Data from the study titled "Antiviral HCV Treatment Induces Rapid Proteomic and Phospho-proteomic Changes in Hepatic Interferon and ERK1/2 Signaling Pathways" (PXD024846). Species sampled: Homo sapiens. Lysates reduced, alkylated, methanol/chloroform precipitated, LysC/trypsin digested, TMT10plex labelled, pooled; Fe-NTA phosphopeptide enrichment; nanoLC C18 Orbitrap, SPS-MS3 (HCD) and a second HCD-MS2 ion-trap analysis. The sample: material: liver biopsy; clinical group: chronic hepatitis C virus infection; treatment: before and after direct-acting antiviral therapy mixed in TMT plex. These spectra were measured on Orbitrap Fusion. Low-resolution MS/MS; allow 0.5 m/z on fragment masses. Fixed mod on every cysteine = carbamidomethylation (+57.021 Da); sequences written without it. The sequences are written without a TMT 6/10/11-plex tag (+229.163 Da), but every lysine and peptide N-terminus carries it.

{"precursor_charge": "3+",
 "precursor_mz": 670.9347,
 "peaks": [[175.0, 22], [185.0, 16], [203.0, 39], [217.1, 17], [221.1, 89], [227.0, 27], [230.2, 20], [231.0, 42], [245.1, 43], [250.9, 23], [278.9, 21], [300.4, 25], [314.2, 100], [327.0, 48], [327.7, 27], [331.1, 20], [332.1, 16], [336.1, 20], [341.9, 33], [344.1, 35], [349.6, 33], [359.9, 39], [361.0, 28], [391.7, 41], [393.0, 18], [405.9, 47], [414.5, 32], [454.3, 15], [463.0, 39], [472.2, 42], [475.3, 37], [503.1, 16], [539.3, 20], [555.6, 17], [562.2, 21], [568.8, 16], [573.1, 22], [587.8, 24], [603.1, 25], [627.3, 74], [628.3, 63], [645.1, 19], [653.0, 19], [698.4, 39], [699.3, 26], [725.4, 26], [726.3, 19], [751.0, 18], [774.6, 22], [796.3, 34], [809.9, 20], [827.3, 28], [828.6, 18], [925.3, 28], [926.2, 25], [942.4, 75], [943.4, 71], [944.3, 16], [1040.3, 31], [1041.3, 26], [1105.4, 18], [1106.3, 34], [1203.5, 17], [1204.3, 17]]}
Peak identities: [(221.1, "y_2"), (331.1, "b_1"), (336.1, "y_3"), (627.3, "b_4-H3PO4"), (698.4, "b_5-H3PO4"), (725.4, "b_4"), (796.3, "b_5"), (827.3, "b_6-H3PO4"), (925.3, "b_6"), (942.4, "b_7-H3PO4"), (1040.3, "b_7"), (1041.3, "b_7 isotope"), (1105.4, "b_8-H3PO4"), (1203.5, "b_8")]
Ranking:
- TLS[Phospho]NAEDYLDDEDSD, probability 0.98
Mods: phosphorylation on S3
Molecular formula: C76[13C]4H121N17[15N]O40P
Calculated monoisotopic mass: 2009.7830 Da
Bonds covered: 8 of 14
Protein's organism: Homo sapiens
Precursor neutral mass: 2009.782 Da
Order not fixed by the main ion series: L2-N4, L9-E12, S14-D15